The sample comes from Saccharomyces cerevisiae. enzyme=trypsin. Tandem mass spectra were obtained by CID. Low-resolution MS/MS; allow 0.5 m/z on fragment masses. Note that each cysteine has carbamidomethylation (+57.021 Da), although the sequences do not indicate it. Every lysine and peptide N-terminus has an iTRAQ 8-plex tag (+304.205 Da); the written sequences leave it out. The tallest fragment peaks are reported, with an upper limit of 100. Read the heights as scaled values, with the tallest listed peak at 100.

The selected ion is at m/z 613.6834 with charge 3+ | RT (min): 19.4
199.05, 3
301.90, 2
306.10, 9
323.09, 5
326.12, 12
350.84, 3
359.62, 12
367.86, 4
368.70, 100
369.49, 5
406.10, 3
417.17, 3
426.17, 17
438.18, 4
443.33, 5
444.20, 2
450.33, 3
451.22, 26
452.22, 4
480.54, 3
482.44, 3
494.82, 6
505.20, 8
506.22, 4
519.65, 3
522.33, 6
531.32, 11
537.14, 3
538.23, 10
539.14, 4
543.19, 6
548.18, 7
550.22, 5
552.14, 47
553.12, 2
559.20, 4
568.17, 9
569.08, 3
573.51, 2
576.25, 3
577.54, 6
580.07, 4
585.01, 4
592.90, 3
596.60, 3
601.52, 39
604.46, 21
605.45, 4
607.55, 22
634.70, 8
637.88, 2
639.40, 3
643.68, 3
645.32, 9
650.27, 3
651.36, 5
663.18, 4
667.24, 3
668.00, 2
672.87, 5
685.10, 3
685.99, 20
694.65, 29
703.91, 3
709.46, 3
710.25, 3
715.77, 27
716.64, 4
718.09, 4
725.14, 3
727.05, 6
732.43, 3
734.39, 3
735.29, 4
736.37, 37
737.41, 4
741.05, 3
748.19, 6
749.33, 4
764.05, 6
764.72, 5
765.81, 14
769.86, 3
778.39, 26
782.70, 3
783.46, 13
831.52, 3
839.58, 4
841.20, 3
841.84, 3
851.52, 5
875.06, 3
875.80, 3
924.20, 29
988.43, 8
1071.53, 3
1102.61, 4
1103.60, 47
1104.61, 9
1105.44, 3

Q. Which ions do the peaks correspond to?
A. y4^2+ at 368.70; b8^2+ at 552.14; b8 at 1103.60; y4 at 736.37; b11^2+ at 694.65; b5 at 778.39; y1 at 451.22; precursor-H2O^3+ at 607.55; b11-H2O^2+ at 685.99; y5^2+ at 426.17; y7^2+ at 531.32; y2 at 538.23; b4-H2O at 645.32; b8 iso1 at 1104.61; b7 at 988.43; y1 iso1 at 452.22; y4 iso1 at 737.41; y2 iso1 at 539.14; y3 at 639.40; b3 at 576.25; b1 at 406.10

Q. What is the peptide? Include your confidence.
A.
#1 TLGSDPLDPTSK [0.99]

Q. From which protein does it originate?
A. Elongation factor 2 (EFT1, P32324), residues 803 to 814.